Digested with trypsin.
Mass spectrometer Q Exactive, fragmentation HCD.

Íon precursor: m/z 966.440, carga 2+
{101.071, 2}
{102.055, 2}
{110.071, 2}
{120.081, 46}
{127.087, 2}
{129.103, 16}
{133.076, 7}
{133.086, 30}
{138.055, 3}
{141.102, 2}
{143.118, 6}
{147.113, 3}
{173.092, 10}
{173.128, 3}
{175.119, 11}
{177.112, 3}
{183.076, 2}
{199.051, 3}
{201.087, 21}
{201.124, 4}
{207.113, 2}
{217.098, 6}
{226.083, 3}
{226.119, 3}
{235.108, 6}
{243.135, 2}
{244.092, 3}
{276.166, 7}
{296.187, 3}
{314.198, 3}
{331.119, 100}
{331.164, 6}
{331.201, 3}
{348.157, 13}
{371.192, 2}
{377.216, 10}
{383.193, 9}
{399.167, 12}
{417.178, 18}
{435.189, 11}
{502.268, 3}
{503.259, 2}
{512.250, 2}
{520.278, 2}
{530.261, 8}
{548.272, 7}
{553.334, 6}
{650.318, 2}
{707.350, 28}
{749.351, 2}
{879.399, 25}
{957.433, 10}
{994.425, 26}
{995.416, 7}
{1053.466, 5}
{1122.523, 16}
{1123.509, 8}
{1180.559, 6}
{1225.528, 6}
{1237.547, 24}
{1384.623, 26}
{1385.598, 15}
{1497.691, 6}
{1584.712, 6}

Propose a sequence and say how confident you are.
* EAFSLFDKDGDGC[Carbamidomethyl]ITTR (90%)

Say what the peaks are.
mz,ion
175.119,y(1)
276.166,y(2)
377.216,y(3)
650.318,y(5)
707.350,y(6)
879.399,y(8)
994.425,y(9)
1122.523,y(10)
1237.547,y(11)
1384.623,y(12)
1497.691,y(13)
749.351,y(13)++
1584.712,y(14)
201.087,b(2)
348.157,b(3)
435.189,b(4)
548.272,b(5)
1225.528,b(11)
183.076,b(2)-H2O
417.178,b(4)-H2O
530.261,b(5)-H2O
102.055,a(1)
173.092,a(2)
520.278,a(5)
957.433,precursor-H2O++
173.128,SL-CO internal
201.124,SL internal
207.113,FS-CO internal
217.098,FS-H2O internal
235.108,FS internal
120.081,F immonium

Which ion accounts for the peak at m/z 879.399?
That peak, m/z 879.399, is y(8): the last 8 residues (GDGCITTR), charge 1+.

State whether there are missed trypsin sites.
Missed cleavage count: 1; located after K8.

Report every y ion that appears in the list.
y1, y2, y3, y5, y6, y8, y9, y10, y11, y12, y13 and y14.